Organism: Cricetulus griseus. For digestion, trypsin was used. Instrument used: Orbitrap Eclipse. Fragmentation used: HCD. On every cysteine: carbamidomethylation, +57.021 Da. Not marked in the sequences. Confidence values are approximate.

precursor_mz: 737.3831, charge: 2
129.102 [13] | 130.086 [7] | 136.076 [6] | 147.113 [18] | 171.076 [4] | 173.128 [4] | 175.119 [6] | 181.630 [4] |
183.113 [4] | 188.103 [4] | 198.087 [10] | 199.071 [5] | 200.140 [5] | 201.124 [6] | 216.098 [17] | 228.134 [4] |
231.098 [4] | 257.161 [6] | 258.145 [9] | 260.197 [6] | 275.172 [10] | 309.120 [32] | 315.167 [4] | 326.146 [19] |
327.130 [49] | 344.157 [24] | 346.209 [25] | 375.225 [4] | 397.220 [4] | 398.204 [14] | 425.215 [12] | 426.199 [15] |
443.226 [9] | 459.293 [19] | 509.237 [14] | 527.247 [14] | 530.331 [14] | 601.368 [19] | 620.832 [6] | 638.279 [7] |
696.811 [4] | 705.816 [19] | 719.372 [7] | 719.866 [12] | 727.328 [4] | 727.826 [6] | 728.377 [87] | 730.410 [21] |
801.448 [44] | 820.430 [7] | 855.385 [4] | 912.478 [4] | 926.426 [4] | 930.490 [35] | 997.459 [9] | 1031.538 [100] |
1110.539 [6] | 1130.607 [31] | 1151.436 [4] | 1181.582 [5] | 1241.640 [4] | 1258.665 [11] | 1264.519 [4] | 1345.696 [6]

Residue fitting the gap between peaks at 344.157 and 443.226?
The gap equals 99.069 and corresponds to valine (V), which has a residue mass of 99.068.

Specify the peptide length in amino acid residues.
Residues: 14.

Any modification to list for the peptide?
None to report.

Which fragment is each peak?
y1 = 147.11 | y2 = 275.17 | y3 = 346.21 | y4 = 459.29 | y5 = 530.33 | y6 = 601.37 | y7 = 730.41 | y8 = 801.45 | y9 = 930.49 | y10 = 1031.54 | y11 = 1130.61 | y12 = 1258.67 | y13 = 1345.70 | b2 = 216.10 | b3 = 344.16 | b4 = 443.23 | y1-18 = 129.10 | y1-17 = 130.09 | y2-18 = 257.16 | y2-17 = 258.15 | y9-18 = 912.48 | y12-17 = 1241.64 | y12-18^2 = 620.83 | b2-18 = 198.09 | b2-17 = 199.07 | b3-18 = 326.15 | b3-17 = 327.13 | b4-18 = 425.22 | b4-17 = 426.20 | b5-17 = 527.25 | b7-17 = 727.33 | b8-18 = 855.39 | b9-18 = 926.43 | b10-18 = 997.46 | b11-18 = 1110.54 | b12-18 = 1181.58 | a2 = 188.10 | p-18^2 = 728.38 | int VT-28 = 173.13 | int VT-18 = 183.11 | int QV-28 = 200.14 | int VT = 201.12 | int QV = 228.13 | int TE = 231.10 | int SQV = 315.17

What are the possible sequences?
QSQVTEAEAALAQK
Confidence: 99%

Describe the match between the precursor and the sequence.
Expected m/z 737.3808; deviation +3.1 ppm.

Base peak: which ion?
Ion: y10. m/z: 1031.538. Corresponds to the last 10 residues (TEAEAALAQK), charge 1+.